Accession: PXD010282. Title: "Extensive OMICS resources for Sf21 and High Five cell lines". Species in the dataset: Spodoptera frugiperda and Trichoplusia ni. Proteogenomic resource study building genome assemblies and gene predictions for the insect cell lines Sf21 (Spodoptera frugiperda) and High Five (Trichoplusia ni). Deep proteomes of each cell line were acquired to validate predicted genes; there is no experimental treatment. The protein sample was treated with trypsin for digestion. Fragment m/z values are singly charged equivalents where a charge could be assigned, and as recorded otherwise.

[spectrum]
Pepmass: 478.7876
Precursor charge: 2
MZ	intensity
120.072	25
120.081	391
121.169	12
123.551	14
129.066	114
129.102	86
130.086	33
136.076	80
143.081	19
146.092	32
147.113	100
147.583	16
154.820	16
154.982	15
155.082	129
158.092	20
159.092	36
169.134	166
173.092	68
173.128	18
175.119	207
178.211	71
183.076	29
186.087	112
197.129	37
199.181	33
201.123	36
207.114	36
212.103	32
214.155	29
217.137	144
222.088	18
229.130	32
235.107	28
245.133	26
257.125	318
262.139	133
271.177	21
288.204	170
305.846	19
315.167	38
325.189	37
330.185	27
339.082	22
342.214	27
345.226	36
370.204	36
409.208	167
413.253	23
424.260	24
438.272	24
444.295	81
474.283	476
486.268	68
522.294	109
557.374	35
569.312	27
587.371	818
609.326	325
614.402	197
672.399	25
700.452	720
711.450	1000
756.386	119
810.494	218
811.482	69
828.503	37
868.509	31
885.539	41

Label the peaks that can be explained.
y1 +R at 175.119, y2 +I at 288.204, y3 +W at 474.283, y4 +L at 587.371, y5 +I at 700.452, y6 +Q at 828.503, y7 +G at 885.539, b2 +AG at 129.066, b3 +Q at 257.125, b4 +I at 370.204, y1-NH3 at 158.092, y2-NH3 at 271.177, y5-NH3^2+ at 342.214, y6-NH3 at 811.482, y7-NH3 at 868.509, a3 at 229.130, internal GQ at 186.087, internal ILW at 413.253, immonium W at 159.092

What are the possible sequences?
* AGQILWIR: confident, 99%